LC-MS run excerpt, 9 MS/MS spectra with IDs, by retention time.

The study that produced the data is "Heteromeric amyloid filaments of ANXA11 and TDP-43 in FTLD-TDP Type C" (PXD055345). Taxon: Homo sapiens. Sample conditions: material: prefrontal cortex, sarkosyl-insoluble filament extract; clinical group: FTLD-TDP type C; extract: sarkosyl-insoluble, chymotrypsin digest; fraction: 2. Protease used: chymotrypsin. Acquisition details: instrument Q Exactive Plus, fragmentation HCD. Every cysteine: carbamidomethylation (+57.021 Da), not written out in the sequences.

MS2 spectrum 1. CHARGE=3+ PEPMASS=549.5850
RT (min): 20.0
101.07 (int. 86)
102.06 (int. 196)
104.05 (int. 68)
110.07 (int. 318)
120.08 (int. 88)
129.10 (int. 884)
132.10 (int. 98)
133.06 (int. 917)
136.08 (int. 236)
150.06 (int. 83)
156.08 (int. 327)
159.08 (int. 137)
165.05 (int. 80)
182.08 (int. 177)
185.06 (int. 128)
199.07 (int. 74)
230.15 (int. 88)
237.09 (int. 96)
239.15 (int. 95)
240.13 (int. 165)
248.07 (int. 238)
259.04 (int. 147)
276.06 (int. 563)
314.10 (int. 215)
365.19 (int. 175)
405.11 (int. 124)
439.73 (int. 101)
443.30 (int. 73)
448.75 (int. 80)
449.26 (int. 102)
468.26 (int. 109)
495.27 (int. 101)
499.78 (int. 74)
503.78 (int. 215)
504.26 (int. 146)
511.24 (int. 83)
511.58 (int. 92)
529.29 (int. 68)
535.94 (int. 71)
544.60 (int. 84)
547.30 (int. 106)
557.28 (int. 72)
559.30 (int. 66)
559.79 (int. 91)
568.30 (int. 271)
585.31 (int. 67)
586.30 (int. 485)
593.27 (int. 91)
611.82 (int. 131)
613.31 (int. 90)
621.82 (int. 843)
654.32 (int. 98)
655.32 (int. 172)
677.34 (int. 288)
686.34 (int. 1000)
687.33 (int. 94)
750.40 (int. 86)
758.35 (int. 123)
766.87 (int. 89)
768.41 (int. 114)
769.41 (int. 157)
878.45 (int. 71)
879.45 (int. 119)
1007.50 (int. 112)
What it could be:
* DCEAASRIGGHQKSM, probability 99%
Modifications: only the fixed ones; Formula: C64H107N23O24S2; Theoretical neutral mass: 1645.7301 Da; Intensity explained: 39%; Bonds covered: 7 of 14; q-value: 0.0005; Protein match: Neural cell adhesion molecule 2 (NCAM2, O15394); Stretches of unproven order: D1-C2, A5-G9, G10-Q12
Fragment annotation:
| m/z | ion |
|---|---|
| 150.06 | y1+ |
| 237.09 | y2+ |
| 365.19 | y3+ |
| 687.33 | y6+ |
| 586.30 | y11++ |
| 621.82 | y12++ |
| 686.34 | y13++ |
| 276.06 | b2+ |
| 405.11 | b3+ |
| 613.31 | y12-NH3++ |
| 677.34 | y13-H2O++ |
| 248.07 | a2+ |
| 101.07 | Imm-Q |
| 102.06 | Imm-E |
| 104.05 | Imm-M |
| 110.07 | Imm-H |

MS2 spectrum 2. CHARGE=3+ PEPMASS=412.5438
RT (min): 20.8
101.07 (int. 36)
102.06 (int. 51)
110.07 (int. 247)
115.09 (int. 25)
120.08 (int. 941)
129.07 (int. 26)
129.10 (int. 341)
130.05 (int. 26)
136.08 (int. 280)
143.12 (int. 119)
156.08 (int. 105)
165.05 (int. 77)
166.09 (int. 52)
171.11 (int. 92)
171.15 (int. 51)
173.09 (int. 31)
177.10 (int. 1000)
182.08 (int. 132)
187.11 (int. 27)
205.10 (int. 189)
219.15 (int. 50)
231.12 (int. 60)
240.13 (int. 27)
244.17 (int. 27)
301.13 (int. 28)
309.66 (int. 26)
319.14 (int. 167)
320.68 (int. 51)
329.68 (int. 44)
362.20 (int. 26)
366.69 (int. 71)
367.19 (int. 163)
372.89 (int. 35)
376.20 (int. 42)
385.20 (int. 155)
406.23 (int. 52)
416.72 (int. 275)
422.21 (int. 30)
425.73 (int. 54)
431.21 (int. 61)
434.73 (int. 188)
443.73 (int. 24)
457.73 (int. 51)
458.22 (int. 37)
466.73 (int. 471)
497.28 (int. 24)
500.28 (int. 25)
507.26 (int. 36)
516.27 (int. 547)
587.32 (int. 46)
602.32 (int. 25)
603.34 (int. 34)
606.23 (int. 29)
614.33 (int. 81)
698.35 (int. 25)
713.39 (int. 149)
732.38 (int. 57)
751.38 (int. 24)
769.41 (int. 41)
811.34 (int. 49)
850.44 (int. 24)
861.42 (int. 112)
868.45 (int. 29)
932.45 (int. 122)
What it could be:
* GFVAEERKHY, probability 99%
Modifications: none; Formula: C56H82N16O16; Theoretical neutral mass: 1234.6095 Da; Intensity explained: 65%; Bonds covered: 7 of 9; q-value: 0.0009; Protein match: Uracil-DNA glycosylase (UNG, P13051); Stretches of unproven order: G1-F2, R7-K8
Fragment annotation:
| m/z | ion |
|---|---|
| 182.08 | y1+ |
| 319.14 | y2+ |
| 603.34 | y4+ |
| 732.38 | y5+ |
| 366.69 | y5++ |
| 861.42 | y6+ |
| 431.21 | y6++ |
| 932.45 | y7+ |
| 466.73 | y7++ |
| 516.27 | y8++ |
| 205.10 | b2+ |
| 301.13 | y2-H2O+ |
| 422.21 | y6-H2O++ |
| 457.73 | y7-H2O++ |
| 458.22 | y7-NH3++ |
| 507.26 | y8-H2O++ |
| 177.10 | a2+ |
| 143.12 | int(VA-CO) |
| 171.11 | int(VA) |
| 102.06 | Imm-E |
| 110.07 | Imm-H |
| 120.08 | Imm-F |
| 136.08 | Imm-Y |

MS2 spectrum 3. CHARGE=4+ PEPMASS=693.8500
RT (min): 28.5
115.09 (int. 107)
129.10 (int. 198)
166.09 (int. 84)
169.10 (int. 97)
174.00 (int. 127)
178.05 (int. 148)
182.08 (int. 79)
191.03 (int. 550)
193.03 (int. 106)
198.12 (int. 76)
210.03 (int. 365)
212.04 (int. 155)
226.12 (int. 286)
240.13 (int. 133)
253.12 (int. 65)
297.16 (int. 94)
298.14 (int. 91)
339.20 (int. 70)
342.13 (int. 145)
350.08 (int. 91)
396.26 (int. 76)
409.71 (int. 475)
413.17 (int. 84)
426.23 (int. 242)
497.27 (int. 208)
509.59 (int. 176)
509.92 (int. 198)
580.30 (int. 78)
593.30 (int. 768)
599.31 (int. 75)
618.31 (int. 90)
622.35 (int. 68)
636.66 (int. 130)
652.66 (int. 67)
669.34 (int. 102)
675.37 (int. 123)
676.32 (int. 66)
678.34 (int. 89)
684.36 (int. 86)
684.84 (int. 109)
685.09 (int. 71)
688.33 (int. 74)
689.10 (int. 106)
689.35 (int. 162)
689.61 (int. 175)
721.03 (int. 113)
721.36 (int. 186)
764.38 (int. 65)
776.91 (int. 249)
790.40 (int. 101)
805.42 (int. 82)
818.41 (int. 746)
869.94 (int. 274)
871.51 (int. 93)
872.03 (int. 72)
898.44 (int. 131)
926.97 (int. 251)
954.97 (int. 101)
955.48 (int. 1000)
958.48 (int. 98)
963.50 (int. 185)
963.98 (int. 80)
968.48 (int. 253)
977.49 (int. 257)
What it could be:
* AAAGRAAREKPLSASDGEGGTPQPSRAY selected as M+1, probability 90%
Modifications: none; Formula: C115H187N39O41; Theoretical neutral mass: 2770.3747 Da; Intensity explained: 44%; Bonds covered: 10 of 27; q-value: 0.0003; Protein match: Protein bassoon (BSN, Q9UPA5); Stretches of unproven order: A1-D16, P24-R26
Fragment annotation:
| m/z | ion |
|---|---|
| 182.08 | y1+ |
| 253.12 | y2+ |
| 593.30 | y5+ |
| 297.16 | y5++ |
| 721.36 | y6+ |
| 818.41 | y7+ |
| 409.71 | y7++ |
| 776.91 | b16++ |
| 805.42 | b17++ |
| 869.94 | b18++ |
| 580.30 | b18+++ |
| 599.31 | b19+++ |
| 926.97 | b20++ |
| 618.31 | b20+++ |
| 977.49 | b21++ |
| 684.36 | b22+++ |
| 958.48 | y9-H2O+ |
| 968.48 | b21-H2O++ |
| 115.09 | a2+ |
| 689.10 | parent-H2O++++ |
| 689.35 | parent-NH3++++ |
| 198.12 | int(PQ-CO) |
| 226.12 | int(PQ) |

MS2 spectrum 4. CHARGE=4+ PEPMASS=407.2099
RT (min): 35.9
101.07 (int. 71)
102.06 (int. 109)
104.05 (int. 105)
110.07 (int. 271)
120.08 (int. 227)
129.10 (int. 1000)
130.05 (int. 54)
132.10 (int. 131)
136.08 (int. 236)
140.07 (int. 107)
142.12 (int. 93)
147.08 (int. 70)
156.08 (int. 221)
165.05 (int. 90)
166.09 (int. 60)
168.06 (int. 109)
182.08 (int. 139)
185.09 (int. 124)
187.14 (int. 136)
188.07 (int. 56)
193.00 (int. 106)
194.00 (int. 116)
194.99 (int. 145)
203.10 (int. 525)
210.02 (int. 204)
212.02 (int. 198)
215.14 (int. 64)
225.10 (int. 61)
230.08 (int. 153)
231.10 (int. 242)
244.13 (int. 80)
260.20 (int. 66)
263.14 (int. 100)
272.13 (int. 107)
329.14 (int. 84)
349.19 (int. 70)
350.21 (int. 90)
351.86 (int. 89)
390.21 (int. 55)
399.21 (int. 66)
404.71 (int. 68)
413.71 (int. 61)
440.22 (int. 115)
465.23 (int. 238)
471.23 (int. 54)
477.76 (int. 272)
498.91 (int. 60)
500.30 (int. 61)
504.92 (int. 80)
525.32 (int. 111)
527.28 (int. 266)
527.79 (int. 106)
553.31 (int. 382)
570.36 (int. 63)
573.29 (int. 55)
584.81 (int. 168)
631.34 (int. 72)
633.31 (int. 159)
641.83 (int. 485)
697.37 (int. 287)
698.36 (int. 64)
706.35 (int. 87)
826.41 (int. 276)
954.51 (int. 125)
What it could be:
* ITENDVKEGLQRSH, probability 99%
Modifications: none; Formula: C67H112N22O25; Theoretical neutral mass: 1624.8169 Da; Intensity explained: 38%; Bonds covered: 10 of 13; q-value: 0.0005; Protein match: ATPase WRNIP1 (WRNIP1, Q96S55); Stretches of unproven order: G9-Q11, R12-S13
Fragment annotation:
| m/z | ion |
|---|---|
| 156.08 | y1+ |
| 399.21 | y3+ |
| 697.37 | y6+ |
| 349.19 | y6++ |
| 826.41 | y7+ |
| 413.71 | y7++ |
| 954.51 | y8+ |
| 477.76 | y8++ |
| 351.86 | y9+++ |
| 584.81 | y10++ |
| 390.21 | y10+++ |
| 641.83 | y11++ |
| 706.35 | y12++ |
| 471.23 | y12+++ |
| 504.92 | y13+++ |
| 215.14 | b2+ |
| 465.23 | b8++ |
| 225.10 | y2-H2O+ |
| 404.71 | y7-H2O++ |
| 633.31 | y11-NH3++ |
| 187.14 | a2+ |
| 329.14 | int(NDV) |
| 101.07 | Imm-Q |
| 102.06 | Imm-E |
| 110.07 | Imm-H |

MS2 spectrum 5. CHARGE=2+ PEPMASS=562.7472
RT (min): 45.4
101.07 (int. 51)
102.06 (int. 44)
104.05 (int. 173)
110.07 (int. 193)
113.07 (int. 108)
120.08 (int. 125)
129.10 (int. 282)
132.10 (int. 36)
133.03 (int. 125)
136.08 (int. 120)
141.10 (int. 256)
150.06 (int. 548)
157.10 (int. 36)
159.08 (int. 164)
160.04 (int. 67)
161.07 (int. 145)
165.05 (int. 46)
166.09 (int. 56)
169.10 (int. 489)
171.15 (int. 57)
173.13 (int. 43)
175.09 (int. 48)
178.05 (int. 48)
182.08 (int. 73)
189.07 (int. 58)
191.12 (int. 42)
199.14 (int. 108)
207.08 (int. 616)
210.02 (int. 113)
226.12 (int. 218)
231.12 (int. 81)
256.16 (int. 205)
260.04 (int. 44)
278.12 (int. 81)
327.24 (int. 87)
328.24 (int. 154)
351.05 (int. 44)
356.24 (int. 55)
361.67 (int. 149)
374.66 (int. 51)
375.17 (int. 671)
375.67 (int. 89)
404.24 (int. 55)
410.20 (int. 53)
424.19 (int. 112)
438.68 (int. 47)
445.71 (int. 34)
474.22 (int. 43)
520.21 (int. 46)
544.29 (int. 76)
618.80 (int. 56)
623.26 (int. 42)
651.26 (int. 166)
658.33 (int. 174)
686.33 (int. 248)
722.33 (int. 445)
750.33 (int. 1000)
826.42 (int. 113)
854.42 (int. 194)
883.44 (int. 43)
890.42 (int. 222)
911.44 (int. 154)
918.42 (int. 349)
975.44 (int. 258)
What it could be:
* SM[Oxidation]ERMVPAGM, probability 98%
Modifications: oxidation on M2; Formula: C44H77N13O15S3; Theoretical neutral mass: 1123.4824 Da; Intensity explained: 64%; Bonds covered: 7 of 9; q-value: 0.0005; Protein match: Heterogeneous nuclear ribonucleoprotein M (HNRNPM, P52272); Stretches of unproven order: S1-M2, E3-R4
Fragment annotation:
| m/z | ion |
|---|---|
| 150.06 | y1+ |
| 207.08 | y2+ |
| 278.12 | y3+ |
| 375.17 | y4+ |
| 890.42 | y8+ |
| 445.71 | y8++ |
| 520.21 | b4+ |
| 651.26 | b5+ |
| 750.33 | b6+ |
| 375.67 | b6++ |
| 424.19 | b7++ |
| 918.42 | b8+ |
| 975.44 | b9+ |
| 189.07 | y2-H2O+ |
| 686.33 | b6-CH4SO+ |
| 854.42 | b8-CH4SO+ |
| 911.44 | b9-CH4SO+ |
| 623.26 | a5+ |
| 722.33 | a6+ |
| 141.10 | int(PA-CO) |
| 169.10 | int(PA) |
| 226.12 | int(PAG) |
| 102.06 | Imm-E |
| 104.05 | Imm-M |

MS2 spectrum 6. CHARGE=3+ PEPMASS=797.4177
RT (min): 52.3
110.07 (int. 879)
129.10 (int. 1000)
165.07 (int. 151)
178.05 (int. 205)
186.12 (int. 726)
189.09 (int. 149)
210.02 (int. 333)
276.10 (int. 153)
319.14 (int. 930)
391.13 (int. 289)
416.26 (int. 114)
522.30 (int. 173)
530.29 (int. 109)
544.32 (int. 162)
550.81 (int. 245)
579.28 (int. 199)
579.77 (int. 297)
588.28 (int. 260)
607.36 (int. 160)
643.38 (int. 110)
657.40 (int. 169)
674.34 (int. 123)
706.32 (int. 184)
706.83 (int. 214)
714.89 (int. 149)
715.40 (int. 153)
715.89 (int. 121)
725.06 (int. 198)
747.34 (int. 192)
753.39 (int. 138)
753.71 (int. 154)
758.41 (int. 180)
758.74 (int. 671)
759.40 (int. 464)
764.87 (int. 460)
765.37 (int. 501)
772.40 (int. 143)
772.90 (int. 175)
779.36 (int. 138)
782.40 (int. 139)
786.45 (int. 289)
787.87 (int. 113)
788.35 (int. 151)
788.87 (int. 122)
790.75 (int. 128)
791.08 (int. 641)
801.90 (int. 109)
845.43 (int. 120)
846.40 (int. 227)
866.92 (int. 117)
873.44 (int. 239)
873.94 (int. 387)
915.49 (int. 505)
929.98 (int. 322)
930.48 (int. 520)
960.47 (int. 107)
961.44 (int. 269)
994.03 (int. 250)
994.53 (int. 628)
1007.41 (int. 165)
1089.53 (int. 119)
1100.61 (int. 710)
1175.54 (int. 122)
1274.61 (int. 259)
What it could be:
* DTGKKLSDDNTIGKEEIQQRL selected as M+2, probability 99%
Modifications: none; Formula: C99H170N30O38; Theoretical neutral mass: 2387.2292 Da; Intensity explained: 48%; Bonds covered: 14 of 20; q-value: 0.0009; Protein match: Spectrin alpha chain, non-erythrocytic 1 (SPTAN1, Q13813); Stretches of unproven order: T2-K4, S7-D8, N10-T11, Q19-L21
Fragment annotation:
| m/z | ion |
|---|---|
| 416.26 | y3+ |
| 544.32 | y4+ |
| 657.40 | y5+ |
| 786.45 | y6+ |
| 915.49 | y7+ |
| 522.30 | y8++ |
| 1100.61 | y9+ |
| 550.81 | y9++ |
| 607.36 | y10++ |
| 714.89 | y12++ |
| 772.40 | y13++ |
| 873.44 | y15++ |
| 929.98 | y16++ |
| 994.03 | y17++ |
| 758.41 | y20+++ |
| 530.29 | b5+ |
| 643.38 | b6+ |
| 845.43 | b8+ |
| 960.47 | b9+ |
| 1175.54 | b11+ |
| 588.28 | b11++ |
| 801.90 | b15++ |
| 579.28 | b11-H2O++ |
| 579.77 | b11-NH3++ |
| 189.09 | a2+ |
| 790.75 | parent-H2O+++ |
| 791.08 | parent-NH3+++ |
| 715.40 | y12++ iso1 |
| 758.74 | y20+++ iso1 |
| 772.90 | y13++ iso1 |
| 873.94 | y15++ iso1 |
| 930.48 | y16++ iso1 |
| 994.53 | y17++ iso1 |

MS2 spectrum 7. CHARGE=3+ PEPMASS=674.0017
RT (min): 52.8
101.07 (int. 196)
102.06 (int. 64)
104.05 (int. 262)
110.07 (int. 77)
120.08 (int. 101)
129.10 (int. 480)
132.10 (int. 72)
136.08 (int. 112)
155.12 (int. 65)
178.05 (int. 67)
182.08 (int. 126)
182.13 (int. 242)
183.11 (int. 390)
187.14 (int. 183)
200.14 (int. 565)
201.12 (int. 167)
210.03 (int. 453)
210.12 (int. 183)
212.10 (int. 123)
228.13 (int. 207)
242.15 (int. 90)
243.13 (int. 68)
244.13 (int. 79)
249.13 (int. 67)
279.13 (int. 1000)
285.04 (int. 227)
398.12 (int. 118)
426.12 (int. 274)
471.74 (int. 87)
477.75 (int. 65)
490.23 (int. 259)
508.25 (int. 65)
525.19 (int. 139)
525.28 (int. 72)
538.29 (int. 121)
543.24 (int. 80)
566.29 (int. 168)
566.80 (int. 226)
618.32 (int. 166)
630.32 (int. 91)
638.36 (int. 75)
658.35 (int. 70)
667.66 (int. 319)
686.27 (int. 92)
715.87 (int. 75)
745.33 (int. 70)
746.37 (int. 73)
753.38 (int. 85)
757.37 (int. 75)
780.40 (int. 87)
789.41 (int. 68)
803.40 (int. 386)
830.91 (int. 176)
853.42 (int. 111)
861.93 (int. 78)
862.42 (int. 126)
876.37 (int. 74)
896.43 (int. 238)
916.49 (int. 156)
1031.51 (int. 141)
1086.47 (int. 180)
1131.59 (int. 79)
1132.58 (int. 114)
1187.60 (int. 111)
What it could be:
* QVMTEDKGVDLGQKPNPY selected as M+1, probability 99%
Modifications: none; Formula: C87H139N23O30S; Theoretical neutral mass: 2017.9779 Da; Intensity explained: 52%; Bonds covered: 12 of 17; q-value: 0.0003; Protein match: Ras-related protein Rab-24 (RAB24, Q969Q5); Stretches of unproven order: Q1-V2, T4-E5, G8-V9, G12-Q13, P15-N16
Fragment annotation:
| m/z | ion |
|---|---|
| 182.08 | y1+ |
| 279.13 | y2+ |
| 490.23 | y4+ |
| 618.32 | y5+ |
| 803.40 | y7+ |
| 916.49 | y8+ |
| 1031.51 | y9+ |
| 1187.60 | y11+ |
| 658.35 | y12++ |
| 715.87 | y13++ |
| 830.91 | y15++ |
| 896.43 | y16++ |
| 228.13 | b2+ |
| 210.12 | b2-H2O+ |
| 686.27 | b6-H2O+ |
| 1086.47 | b10-NH3+ |
| 543.24 | b10-H2O++ |
| 861.93 | b16-H2O++ |
| 862.42 | b16-NH3++ |
| 101.07 | a1+ |
| 200.14 | a2+ |
| 667.66 | parent-H2O+++ |
| 212.10 | int(PN) |
| 244.13 | int(DK) |
| 102.06 | Imm-E |
| 104.05 | Imm-M |
| 136.08 | Imm-Y |

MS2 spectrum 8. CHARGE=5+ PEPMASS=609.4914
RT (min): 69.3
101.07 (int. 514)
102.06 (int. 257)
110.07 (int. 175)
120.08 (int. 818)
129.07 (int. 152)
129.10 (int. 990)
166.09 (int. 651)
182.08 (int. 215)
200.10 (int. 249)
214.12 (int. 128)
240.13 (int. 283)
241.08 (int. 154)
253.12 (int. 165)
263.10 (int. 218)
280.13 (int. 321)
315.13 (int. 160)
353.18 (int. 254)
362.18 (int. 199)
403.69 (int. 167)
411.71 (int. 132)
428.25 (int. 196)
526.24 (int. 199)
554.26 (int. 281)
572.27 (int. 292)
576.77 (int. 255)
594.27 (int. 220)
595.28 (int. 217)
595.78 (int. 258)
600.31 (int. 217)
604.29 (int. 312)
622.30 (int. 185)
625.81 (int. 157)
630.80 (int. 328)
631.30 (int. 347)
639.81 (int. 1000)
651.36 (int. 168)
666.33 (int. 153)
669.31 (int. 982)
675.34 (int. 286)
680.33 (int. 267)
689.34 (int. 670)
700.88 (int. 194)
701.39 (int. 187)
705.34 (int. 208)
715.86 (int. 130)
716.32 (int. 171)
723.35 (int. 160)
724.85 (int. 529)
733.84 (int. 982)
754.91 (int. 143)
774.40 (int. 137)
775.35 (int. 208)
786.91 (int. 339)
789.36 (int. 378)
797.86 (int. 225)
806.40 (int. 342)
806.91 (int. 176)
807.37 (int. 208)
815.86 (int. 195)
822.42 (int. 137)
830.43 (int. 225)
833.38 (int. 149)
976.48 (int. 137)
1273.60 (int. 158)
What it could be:
* EKNEAIQAAHDAVAQEGQCRVDDKVNF selected as M+1, probability 90%
Modifications: only the fixed ones; Formula: C126H200N40O46S; Theoretical neutral mass: 3041.4261 Da; Intensity explained: 60%; Bonds covered: 10 of 26; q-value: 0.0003; Protein match: Ubiquitin carboxyl-terminal hydrolase isozyme L1 (UCHL1, P09936); Stretches of unproven order: E1-A5, I6-D11, G17-Q18, C19-V25
Fragment annotation:
| m/z | ion |
|---|---|
| 166.09 | y1+ |
| 280.13 | y2+ |
| 576.77 | y9++ |
| 669.31 | y11++ |
| 733.84 | y12++ |
| 797.86 | y13++ |
| 833.38 | y14++ |
| 572.27 | b5+ |
| 604.29 | b11++ |
| 639.81 | b12++ |
| 689.34 | b13++ |
| 724.85 | b14++ |
| 263.10 | y2-NH3+ |
| 789.36 | y13-NH3++ |
| 240.13 | b2-H2O+ |
| 554.26 | b5-H2O+ |
| 595.28 | b11-H2O++ |
| 595.78 | b11-NH3++ |
| 630.80 | b12-H2O++ |
| 631.30 | b12-NH3++ |
| 680.33 | b13-H2O++ |
| 715.86 | b14-H2O++ |
| 102.06 | a1+ |
| 200.10 | int(QA) |
| 214.12 | int(VN) |
| 315.13 | int(NEA) |
| 101.07 | Imm-Q |
| 110.07 | Imm-H |
| 120.08 | Imm-F |

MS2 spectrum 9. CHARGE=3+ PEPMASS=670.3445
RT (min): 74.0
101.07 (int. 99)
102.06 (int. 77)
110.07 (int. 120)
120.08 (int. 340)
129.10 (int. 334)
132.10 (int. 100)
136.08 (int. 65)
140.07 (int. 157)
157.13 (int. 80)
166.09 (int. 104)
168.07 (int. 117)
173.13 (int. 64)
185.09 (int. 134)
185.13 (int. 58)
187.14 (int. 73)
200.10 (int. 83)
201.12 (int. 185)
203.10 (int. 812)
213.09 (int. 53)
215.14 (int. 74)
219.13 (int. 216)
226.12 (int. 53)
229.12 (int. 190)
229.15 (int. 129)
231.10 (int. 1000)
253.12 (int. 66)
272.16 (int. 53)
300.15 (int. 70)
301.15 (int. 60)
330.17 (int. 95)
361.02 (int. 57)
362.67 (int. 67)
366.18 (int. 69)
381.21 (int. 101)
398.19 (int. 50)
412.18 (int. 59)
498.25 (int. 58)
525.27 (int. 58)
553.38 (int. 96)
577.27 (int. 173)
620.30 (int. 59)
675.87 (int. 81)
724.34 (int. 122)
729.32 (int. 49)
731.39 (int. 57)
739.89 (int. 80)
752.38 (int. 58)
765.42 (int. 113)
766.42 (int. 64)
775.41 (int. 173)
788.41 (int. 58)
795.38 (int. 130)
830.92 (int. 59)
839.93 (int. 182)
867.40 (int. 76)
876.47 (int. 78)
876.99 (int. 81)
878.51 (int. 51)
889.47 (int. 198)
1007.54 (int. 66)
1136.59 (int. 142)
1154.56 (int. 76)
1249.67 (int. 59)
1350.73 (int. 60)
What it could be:
* TEVEAQTIEELKQQKSF selected as M+1, probability 99%
Modifications: none; Formula: C87H142N22O32; Theoretical neutral mass: 2007.0161 Da; Intensity explained: 61%; Bonds covered: 13 of 16; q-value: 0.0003; Protein match: 1-phosphatidylinositol 4,5-bisphosphate phosphodiesterase beta-1 (PLCB1, Q9NQ66); Stretches of unproven order: T1-E2, K12-Q14
Fragment annotation:
| m/z | ion |
|---|---|
| 166.09 | y1+ |
| 253.12 | y2+ |
| 381.21 | y3+ |
| 765.42 | y6+ |
| 878.51 | y7+ |
| 1007.54 | y8+ |
| 1136.59 | y9+ |
| 1249.67 | y10+ |
| 1350.73 | y11+ |
| 675.87 | y11++ |
| 739.89 | y12++ |
| 775.41 | y13++ |
| 839.93 | y14++ |
| 889.47 | y15++ |
| 231.10 | b2+ |
| 330.17 | b3+ |
| 620.30 | y5-NH3+ |
| 731.39 | y12-NH3++ |
| 766.42 | y13-H2O++ |
| 830.92 | y14-H2O++ |
| 213.09 | b2-H2O+ |
| 203.10 | a2+ |
| 187.14 | int(TI-CO) |
| 200.10 | int(AQ) |
| 201.12 | int(EV-CO) |
| 215.14 | int(TI) |
| 229.12 | int(EV) |
| 300.15 | int(VEA) |
| 301.15 | int(AQT) |
| 101.07 | Imm-Q |
| 102.06 | Imm-E |
| 120.08 | Imm-F |